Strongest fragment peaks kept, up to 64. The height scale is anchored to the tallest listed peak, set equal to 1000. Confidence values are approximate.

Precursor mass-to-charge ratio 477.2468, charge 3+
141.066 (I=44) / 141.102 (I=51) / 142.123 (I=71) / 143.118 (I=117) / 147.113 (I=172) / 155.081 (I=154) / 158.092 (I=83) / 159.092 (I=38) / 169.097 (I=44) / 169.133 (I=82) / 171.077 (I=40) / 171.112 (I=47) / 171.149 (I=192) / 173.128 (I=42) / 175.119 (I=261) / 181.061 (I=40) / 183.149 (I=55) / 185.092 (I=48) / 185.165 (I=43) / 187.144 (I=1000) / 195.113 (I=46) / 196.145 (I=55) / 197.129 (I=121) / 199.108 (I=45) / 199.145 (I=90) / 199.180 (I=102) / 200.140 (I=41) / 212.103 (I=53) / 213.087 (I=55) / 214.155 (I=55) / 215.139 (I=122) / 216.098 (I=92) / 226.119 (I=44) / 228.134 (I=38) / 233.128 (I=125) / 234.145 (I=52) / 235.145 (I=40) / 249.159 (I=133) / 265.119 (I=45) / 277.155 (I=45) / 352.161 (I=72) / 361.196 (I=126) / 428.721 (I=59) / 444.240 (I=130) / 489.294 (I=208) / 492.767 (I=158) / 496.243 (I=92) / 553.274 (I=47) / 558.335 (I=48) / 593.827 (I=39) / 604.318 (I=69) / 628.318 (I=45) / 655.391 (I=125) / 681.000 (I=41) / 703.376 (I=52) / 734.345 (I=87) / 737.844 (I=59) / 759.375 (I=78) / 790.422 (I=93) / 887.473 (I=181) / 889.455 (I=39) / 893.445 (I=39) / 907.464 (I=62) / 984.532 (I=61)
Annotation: 147.113 y1 +K, 489.294 y3 +WR, 604.318 y4 +D, 790.422 y6 +SV, 887.473 y7 +P, 444.240 y7 2+, 984.532 y8 +P, 492.767 y8 2+, 158.092 a3, 226.119 int(AGP), 496.243 int(PPSVD), 159.092 immonium W
Peptide: GAGPYPPSVDWRK
Confidence: 0.99
Molecular formula: C66H96N18O18
Calculated mass: 1428.7150 Da
Mass error: +2.5 ppm
Intensity explained: 22%
Cleavages seen: 6 of 12
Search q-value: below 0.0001
Neutral mass: 1428.719 Da
Order not shown by the fragments: G1-Y5, S8-V9, W11-R12

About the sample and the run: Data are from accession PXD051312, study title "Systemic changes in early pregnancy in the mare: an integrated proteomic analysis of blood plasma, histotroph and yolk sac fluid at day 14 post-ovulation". The material is from Equus caballus. Digestion protease: trypsin. Fragmentation used: HCD.